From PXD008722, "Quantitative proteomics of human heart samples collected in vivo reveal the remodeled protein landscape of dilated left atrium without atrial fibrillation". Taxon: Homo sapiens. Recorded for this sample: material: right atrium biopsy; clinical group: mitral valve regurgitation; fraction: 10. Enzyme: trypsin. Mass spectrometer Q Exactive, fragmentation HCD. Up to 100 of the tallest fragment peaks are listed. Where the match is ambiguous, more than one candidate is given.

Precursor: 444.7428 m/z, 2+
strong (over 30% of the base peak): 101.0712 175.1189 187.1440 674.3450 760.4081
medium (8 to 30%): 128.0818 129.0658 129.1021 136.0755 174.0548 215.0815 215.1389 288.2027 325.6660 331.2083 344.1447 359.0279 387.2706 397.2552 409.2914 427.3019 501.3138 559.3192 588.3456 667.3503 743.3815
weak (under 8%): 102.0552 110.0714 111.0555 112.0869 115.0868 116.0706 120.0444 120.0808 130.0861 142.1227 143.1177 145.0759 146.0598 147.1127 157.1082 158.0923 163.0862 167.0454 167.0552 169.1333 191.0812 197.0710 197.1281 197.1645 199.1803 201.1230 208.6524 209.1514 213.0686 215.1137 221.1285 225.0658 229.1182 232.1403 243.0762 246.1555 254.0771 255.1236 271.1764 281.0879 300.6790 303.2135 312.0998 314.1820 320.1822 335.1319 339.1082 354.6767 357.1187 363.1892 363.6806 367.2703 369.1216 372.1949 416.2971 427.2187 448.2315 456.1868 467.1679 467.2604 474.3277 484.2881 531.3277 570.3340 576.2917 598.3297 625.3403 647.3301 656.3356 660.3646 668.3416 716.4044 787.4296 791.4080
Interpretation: TLDDIVGR - near certain
Modifications: none
Molecular formula: C37H65N11O14
Calculated monoisotopic mass: 887.4712 Da
Mass error: -0.2 ppm
Intensity explained: 35%
From protein: Dystonin (DST, Q03001)
Position in protein: 4130-4137
Species: Homo sapiens
Observed mass: 887.471 Da
Order not fixed by the main ion series: D4-I5
Peak annotations: immonium R-17 112.0869; y(1)-18 157.1082; y(1)-17 158.0923; y(1) 175.1189; a(2) 187.1440; b(2)-18 197.1281; y(2)-17 215.1137; b(2) 215.1389; y(2) 232.1403; y(3)-17 314.1820; y(3) 331.2083; internal LDD 344.1447; y(5) 559.3192; y(6)-18 656.3356; y(6) 674.3450; y(7) 787.4296